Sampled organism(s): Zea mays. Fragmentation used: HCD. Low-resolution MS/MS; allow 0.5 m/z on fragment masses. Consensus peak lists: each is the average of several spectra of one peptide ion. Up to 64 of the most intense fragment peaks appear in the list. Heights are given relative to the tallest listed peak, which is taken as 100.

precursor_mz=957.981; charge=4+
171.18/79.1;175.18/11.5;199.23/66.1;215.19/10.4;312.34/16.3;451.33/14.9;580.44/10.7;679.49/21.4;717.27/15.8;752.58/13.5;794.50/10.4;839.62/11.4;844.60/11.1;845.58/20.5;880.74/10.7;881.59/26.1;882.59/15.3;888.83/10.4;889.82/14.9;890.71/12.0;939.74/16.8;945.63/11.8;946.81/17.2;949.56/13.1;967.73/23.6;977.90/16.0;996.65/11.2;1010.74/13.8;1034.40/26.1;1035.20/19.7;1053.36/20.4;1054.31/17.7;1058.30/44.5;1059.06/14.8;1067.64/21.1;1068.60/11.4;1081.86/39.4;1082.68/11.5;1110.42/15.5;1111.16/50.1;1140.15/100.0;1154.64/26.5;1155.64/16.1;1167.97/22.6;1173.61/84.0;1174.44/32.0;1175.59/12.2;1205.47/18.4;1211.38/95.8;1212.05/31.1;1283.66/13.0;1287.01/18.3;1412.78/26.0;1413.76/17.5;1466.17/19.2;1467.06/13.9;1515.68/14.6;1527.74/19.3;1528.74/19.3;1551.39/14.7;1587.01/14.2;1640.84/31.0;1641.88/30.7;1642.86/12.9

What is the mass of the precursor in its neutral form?
3827.895 Da, which is the difference m/z − 1.00728 multiplied by 4.

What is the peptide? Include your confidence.
VVLTSSAAAVTTRPQLQGDGHVLDEESWSDVEYLR [0.99]

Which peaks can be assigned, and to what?
a2 171.18, y1 175.18, b2 199.23, b3 312.34, y3 451.33, y4 580.44, y5 679.49, y6 794.50, y7 or b10-18 881.59, b19-18^2+ 939.74, y16^2+ 967.73, y26^3+ 1010.74, y27^3+ 1034.40, y28^3+ 1058.30, y8 1067.64, y8 13C 1068.60, y29^3+ 1081.86, y9 1154.64, y9 13C 1155.64, y32^3+ 1173.61, y33^3+ 1211.38, y10 1283.66, y22^2+ 1287.01, y11 1412.78, y11 13C 1413.76, y26^2+ 1515.68, y12 1527.74, y12 13C 1528.74, y13 1640.84, y13 13C 1641.88

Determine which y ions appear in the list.
y1, y3, y4, y5, y6, y8, y9, y10, y11, y12, y13, y16, y22, y26, y27, y28, y29, y32 and y33.